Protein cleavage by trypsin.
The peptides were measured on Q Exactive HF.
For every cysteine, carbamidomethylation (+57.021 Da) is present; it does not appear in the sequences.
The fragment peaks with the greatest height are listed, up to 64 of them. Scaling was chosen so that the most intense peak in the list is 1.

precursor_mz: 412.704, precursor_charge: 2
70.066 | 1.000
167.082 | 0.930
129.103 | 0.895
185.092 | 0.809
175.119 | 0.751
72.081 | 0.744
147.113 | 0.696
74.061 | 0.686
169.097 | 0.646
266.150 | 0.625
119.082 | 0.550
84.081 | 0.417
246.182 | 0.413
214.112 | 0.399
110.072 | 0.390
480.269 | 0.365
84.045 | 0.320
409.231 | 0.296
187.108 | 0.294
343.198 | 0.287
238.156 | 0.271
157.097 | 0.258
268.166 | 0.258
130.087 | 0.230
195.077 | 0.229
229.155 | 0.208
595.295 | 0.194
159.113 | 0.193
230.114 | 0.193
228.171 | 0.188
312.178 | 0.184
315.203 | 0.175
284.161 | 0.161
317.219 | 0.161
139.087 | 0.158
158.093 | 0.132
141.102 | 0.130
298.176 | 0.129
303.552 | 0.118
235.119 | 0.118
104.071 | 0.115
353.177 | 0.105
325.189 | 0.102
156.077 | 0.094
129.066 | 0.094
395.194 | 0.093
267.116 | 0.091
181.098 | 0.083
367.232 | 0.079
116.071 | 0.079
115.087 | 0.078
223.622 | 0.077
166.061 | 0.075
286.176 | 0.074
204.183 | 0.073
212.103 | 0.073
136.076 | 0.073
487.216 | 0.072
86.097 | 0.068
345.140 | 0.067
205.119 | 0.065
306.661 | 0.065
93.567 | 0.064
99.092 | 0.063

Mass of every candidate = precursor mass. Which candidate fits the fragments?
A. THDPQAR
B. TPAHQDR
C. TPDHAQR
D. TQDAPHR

D, peptide TQDAPHR.

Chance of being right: 0.95
Annotated peaks:
70.07: imm. P
74.06: a1
84.05: imm. Q-NH3
110.07: imm. H
158.09: y1-NH3
175.12: y1
212.10: b2-H2O
230.11: b2
312.18: y2
345.14: b3
353.18: y6-H2O 2+
409.23: y3
480.27: y4
595.30: y5